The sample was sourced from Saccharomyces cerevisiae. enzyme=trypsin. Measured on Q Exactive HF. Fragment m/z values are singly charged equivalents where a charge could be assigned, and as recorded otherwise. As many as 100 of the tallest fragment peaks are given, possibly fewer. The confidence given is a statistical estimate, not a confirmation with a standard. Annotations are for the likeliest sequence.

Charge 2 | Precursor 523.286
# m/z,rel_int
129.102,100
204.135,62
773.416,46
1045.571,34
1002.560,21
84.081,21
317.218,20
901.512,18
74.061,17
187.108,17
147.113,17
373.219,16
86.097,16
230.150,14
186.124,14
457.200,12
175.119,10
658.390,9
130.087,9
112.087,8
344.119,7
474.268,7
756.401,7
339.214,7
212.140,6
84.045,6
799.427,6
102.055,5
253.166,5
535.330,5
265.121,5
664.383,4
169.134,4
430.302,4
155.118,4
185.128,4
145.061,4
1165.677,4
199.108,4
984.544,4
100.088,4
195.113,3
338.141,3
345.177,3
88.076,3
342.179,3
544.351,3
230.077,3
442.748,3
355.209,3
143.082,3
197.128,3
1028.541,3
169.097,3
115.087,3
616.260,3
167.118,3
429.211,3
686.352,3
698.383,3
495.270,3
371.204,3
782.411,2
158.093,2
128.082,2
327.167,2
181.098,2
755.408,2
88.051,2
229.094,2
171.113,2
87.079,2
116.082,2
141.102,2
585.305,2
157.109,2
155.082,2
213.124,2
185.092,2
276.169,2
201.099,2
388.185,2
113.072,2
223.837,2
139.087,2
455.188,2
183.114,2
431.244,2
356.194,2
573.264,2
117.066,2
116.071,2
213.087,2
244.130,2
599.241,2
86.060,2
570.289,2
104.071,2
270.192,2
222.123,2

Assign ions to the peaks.
147.113 y1+ +K
204.135 y2+ +G
317.218 y3+ +L
430.302 y4+ +L
544.351 y5+ +N
658.390 y6+ +N
773.416 y7+ +D
901.512 y8+ +K
145.061 b1+ +[+43.0058]-T
388.185 b3+ +KD
129.102 y1-H2O+
130.087 y1-NH3+
186.124 y2-H2O+
187.108 y2-NH3+
755.408 y7-H2O+
442.748 y8-NH3++
599.241 b5-NH3+
117.066 a1+
1045.571 parent+
342.179 internal NNL
344.119 internal DNN
74.061 immonium T
84.081 immonium K-NH3
86.097 immonium L/I

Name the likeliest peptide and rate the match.
[+43.0058]-TKDNNLLGK, 85%